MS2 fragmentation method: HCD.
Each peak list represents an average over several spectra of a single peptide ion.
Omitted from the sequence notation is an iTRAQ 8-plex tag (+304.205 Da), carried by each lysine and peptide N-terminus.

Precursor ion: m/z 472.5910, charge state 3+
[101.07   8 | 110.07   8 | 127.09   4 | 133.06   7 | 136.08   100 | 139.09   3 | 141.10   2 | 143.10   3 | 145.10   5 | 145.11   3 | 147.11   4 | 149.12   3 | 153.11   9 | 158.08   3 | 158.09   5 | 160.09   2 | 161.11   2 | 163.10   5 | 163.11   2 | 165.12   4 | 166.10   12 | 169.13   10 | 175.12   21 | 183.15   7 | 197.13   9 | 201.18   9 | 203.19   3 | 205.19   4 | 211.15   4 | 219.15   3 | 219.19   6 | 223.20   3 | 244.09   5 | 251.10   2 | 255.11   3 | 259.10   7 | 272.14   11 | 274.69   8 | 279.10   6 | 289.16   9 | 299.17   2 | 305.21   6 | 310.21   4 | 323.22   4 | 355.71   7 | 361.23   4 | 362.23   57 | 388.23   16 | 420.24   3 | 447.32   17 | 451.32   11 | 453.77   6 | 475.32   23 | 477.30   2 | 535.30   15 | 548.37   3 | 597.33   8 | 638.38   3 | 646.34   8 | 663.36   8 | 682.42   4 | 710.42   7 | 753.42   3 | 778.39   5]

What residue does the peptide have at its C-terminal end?
R (arginine).

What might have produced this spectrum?
GIYDQFVNR
How sure: near certain, 99%

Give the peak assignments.
175.12: y1; 289.16: y2; 388.23: y3; 535.30: y4; 663.36: y5; 778.39: y6; 362.23: b1; 475.32: b2; 638.38: b3; 753.42: b4; 158.09: y1-NH3; 272.14: y2-NH3; 646.34: y5-NH3; 447.32: a2; 244.09: DQ internal; 251.10: YD-CO internal; 279.10: YD internal; 101.07: imm(Q); 136.08: imm(Y); 305.21: whole tag

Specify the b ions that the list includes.
b1, b2, b3 and b4.

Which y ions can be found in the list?
y1, y2, y3, y4, y5 and y6.

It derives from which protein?
Lactaldehyde dehydrogenase (aldA, P25553), residues 296 to 304.

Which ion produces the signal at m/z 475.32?
m/z 475.32 represents b2, namely the first 2 residues (GI), charge 1+.